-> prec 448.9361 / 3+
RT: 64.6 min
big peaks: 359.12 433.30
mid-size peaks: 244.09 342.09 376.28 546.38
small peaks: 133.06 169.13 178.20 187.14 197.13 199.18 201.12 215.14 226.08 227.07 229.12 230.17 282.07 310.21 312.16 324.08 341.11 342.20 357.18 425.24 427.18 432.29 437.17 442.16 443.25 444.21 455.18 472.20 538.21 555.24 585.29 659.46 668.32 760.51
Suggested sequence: DQDLITIIGK(tmt), probability 99%
Mods: a TMT 6/10/11-plex tag on K10
Precursor error: +0.1 ppm
Bond coverage: 8 of 9
Protein: Vigilin (Hdlbp, Q8VDJ3)
Taxon: Mus musculus
Neutral mass: 1343.786 Da
Order not fixed by the main ion series: D1-Q2
Assignments: 187.14 -> internal-IT-CO, 197.13 -> internal-IT-H2O, 201.12 -> internal-DL-CO, 215.14 -> internal-IT, 226.08 -> b2-H2O, 227.07 -> b2-NH3, 229.12 -> internal-DL, 230.17 -> whole tag, 244.09 -> b2, 341.11 -> b3-H2O, 342.09 -> b3-NH3, 342.20 -> internal-DLI, 357.18 -> internal-QDL, 359.12 -> b3, 376.28 -> y1, 433.30 -> y2, 443.25 -> internal-DLIT, 444.21 -> a4, 455.18 -> b4-NH3, 472.20 -> b4, 546.38 -> y3, 585.29 -> b5, 659.46 -> y4, 668.32 -> b6-H2O, 760.51 -> y5

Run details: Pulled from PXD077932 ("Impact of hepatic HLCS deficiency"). The sample analysed here came from Mus musculus. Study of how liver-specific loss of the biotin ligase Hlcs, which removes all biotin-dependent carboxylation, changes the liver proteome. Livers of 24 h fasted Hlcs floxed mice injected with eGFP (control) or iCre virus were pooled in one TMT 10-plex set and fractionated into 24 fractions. Conditions of this sample: run type: fraction series; material: liver; genotype: Hlcs floxed; time: 24 h fasted; tmt mix: eGFP-injected control and iCre-injected Hlcs liver knockout; fraction: 14. Proteins were proteolysed with trypsin. Instrument: Orbitrap Fusion Lumos; fragmentation: HCD.